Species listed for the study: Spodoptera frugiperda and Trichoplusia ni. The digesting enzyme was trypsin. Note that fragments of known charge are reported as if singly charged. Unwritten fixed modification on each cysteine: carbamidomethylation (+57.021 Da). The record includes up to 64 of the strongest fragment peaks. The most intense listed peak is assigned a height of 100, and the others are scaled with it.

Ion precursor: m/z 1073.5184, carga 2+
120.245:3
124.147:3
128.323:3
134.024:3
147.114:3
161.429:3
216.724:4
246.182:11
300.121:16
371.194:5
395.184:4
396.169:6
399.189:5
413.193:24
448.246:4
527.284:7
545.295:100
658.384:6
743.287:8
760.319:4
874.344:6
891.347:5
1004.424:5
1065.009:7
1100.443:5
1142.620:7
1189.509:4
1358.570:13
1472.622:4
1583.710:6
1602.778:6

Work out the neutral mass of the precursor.
2145.022 Da, found by subtracting 1.00728 from the m/z and multiplying the difference by 2.

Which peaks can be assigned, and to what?
147.11 [y1 +K]; 246.18 [y2 +V]; 448.25 [y4 +SD]; 545.30 [y5 +P]; 658.38 [y6 +I]; 1142.62 [y11]; 1602.78 [y15]; 413.19 [b3 +QFH]; 760.32 [b6 +MTD]; 891.35 [b7 +M]; 1004.42 [b8 +L]; 1189.51 [b10 +NA]; 527.28 [y5-H2O]; 395.18 [b3-H2O]; 396.17 [b3-NH3]; 743.29 [b6-NH3]; 1358.57 [b12-NH3]; 1583.71 [b14-H2O]; 1065.01 [p-NH3++]; 300.12 [PSD internal]; 371.19 [AADI internal]; 399.19 [PSDV internal]

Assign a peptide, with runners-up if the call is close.
QFHMTDMLNAADIIPSDVK
Reliability: confident, 99%
Alternative assignments: none close

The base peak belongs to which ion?
m/z 545.295, ion y5, the last 5 residues (PSDVK), charge 1+.

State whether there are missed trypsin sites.
Missed sites: 0.

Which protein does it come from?
Ribonuclease Oy (LOC113497283, A0A7E5VW61, Trichoplusia ni), residues 161 to 179.

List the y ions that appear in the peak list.
y1, y2, y4, y5, y6, y11 and y15.